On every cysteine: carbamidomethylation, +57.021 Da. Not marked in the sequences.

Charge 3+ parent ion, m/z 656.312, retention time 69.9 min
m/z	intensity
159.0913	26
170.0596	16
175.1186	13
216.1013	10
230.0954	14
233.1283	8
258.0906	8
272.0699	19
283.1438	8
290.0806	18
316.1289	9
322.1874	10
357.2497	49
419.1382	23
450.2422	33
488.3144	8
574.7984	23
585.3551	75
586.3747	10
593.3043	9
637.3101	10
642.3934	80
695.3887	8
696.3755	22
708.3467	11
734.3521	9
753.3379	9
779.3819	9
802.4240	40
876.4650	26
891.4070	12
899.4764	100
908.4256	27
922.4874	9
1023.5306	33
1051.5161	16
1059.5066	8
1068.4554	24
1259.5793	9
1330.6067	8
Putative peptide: WEALHAAECPCGPSLIR, probability 0.99
Modifications: only the fixed ones
Chemical formula: C85H131N25O25S2
Calculated monoisotopic mass: 1965.9189 Da
Matched intensity: 55%
Bonds covered: 10 of 16
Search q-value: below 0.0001
Species: Homo sapiens
Neutral mass: 1965.914 Da
Order not shown by the fragments: W1-E2, A3-H5, G12-P13, S14-I16
Peak identities:
* 159.09 = imm. W
* 175.12 = y1
* 230.10 = int CP-28
* 258.09 = int CP
* 272.07 = int EC-18
* 290.08 = int EC
* 316.13 = b2
* 322.19 = int ALH
* 450.24 = y8^2
* 488.31 = y4
* 637.31 = b5
* 642.39 = y6
* 708.35 = b6
* 779.38 = b7
* 802.42 = y7
* 899.48 = y8
* 908.43 = b8
* 1059.51 = y9
* 1068.46 = b9
* 1259.58 = y11

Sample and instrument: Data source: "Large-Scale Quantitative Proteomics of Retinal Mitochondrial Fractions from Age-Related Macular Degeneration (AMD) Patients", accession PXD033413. organism=Homo sapiens. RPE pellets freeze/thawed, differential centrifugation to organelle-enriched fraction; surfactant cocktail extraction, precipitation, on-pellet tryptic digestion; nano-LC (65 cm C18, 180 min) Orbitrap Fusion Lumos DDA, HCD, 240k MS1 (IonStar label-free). Conditions of this sample: material: retinal pigment epithelium, organelle-enriched fraction; clinical group: early AMD (Minnesota Grading System stage 2). Protease used: trypsin. Spectra from Orbitrap Fusion Lumos.